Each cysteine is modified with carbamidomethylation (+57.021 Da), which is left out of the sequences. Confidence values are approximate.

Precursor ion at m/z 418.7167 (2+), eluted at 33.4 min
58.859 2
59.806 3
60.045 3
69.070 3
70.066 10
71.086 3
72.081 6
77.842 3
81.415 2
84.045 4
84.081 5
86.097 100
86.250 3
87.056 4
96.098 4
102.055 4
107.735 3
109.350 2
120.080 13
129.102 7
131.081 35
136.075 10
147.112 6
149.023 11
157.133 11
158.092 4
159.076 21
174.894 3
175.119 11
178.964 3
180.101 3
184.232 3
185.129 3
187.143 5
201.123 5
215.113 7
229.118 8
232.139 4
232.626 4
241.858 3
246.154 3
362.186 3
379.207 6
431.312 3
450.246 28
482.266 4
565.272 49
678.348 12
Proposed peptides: {"SAIDAFGR": 0.99}
Mods: none; Elemental formula: C36H57N11O12; Theoretical neutral mass: 835.4188 Da; Share of listed intensity explained: 71%; Source protein: Peroxisomal hydratase-dehydrogenase-epimerase (ASPBRDRAFT_36029, A0A1L9UYQ0); Residues: 378-385; Precursor neutral mass: 835.419 Da; Residues whose order the peaks leave open: S1-A2
Fragment annotation:
60.045	a1
86.097	imm(L/I)
120.080	imm(F)
131.081	a2
157.133	AI-CO internal
158.092	y1-NH3
159.076	b2
175.119	y1
185.129	AI internal
201.123	ID-CO internal
215.113	y2-NH3
229.118	ID internal
232.139	y2
362.186	y3-NH3
379.207	y3
450.246	y4
565.272	y5
678.348	y6

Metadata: organism=Aspergillus brasiliensis CBS 101740. The sample: strain: CBS 101740; material: conidia; treatment: pulsed light; dose: 1.24 J/cm2. enzyme=trypsin. Analysis was carried out on Q Exactive HF.